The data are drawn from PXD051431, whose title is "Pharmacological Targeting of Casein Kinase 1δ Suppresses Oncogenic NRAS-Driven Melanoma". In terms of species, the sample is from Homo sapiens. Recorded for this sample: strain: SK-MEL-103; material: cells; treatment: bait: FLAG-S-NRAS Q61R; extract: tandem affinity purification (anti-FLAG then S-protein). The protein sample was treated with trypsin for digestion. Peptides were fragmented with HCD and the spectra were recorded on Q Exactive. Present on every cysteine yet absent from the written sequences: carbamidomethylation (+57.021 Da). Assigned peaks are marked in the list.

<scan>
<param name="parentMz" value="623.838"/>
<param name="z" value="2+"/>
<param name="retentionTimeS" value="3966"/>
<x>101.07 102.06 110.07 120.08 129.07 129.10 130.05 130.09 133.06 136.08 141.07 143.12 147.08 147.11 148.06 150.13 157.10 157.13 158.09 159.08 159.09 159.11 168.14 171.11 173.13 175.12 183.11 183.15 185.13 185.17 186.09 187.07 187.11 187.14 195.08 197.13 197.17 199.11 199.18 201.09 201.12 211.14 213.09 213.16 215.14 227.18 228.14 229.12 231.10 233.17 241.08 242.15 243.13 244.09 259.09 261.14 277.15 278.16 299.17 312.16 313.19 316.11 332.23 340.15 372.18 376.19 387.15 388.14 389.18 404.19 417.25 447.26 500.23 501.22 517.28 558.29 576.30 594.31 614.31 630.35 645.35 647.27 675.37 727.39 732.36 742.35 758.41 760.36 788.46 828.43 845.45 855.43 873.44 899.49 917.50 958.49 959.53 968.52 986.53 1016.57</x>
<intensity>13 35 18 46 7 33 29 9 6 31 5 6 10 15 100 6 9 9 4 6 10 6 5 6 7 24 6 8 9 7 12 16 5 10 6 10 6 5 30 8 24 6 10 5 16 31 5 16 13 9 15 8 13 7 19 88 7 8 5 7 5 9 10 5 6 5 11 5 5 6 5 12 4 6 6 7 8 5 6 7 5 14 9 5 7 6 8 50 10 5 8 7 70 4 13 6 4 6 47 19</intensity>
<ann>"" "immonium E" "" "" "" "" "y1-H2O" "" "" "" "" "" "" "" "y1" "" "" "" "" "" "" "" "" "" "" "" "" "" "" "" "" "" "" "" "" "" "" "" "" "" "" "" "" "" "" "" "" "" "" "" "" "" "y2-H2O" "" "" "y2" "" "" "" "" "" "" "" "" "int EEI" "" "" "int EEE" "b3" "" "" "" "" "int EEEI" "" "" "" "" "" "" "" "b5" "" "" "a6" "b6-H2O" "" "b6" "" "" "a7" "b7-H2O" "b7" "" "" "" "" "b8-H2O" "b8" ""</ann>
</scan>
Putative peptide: KMEEEILLLE
Match confidence: high
Other contenders: none
PTMs: none
Molecular formula: C55H95N11O19S
Calculated monoisotopic mass: 1245.6526 Da
Share of listed intensity explained: 37%
Cleavages seen: 6 of 9
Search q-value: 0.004
Protein: Myosin-10 (MYH10, P35580)
Location: 982-991
Taxon: Homo sapiens
Termini: one end was not made by the enzyme
Order taken from the database: K1-E3